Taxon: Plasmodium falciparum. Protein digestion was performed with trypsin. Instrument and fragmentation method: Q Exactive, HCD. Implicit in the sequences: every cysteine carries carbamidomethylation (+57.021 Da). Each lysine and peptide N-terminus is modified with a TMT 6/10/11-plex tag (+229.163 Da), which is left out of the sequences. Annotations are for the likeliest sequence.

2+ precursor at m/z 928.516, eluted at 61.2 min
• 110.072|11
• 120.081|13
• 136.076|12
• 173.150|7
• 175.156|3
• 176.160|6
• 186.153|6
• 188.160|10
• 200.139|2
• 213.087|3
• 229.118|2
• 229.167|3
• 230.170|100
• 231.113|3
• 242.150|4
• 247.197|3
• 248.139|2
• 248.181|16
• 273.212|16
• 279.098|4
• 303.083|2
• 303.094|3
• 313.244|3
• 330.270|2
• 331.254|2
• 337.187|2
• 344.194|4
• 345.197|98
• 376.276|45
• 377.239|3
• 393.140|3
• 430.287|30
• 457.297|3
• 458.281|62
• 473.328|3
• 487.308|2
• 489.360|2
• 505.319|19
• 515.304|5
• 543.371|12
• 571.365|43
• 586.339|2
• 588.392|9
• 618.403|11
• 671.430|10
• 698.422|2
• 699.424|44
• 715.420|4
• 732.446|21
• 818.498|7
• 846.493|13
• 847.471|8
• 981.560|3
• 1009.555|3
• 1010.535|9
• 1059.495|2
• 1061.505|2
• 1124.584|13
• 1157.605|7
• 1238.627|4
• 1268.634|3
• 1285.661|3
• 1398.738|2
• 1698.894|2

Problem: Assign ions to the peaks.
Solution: 376.276 (y1), 505.319 (y2), 618.403 (y3), 732.446 (y4), 847.471 (y5), 1010.535 (y6), 1157.605 (y7), 1285.661 (y8), 1398.738 (y9), 345.197 (b1), 458.281 (b2), 571.365 (b3), 699.424 (b4), 846.493 (b5), 1009.555 (b6), 1124.584 (b7), 1238.627 (b8), 487.308 (y2-18), 715.420 (y4-17), 1268.634 (y8-17), 430.287 (a2), 543.371 (a3), 671.430 (a4), 818.498 (a5), 981.560 (a6), 242.150 (internal LQ), 279.098 (internal YD), 393.140 (internal YDN), 120.081 (imm F), 136.076 (imm Y), 230.170 (intact tag)

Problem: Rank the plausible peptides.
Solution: DLLQFYDNLEK
ID confidence: very high, 99%
Not ruled out: none

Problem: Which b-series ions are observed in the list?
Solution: b1, b2, b3, b4, b5, b6, b7 and b8.

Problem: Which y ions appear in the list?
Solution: y1, y2, y3, y4, y5, y6, y7, y8 and y9.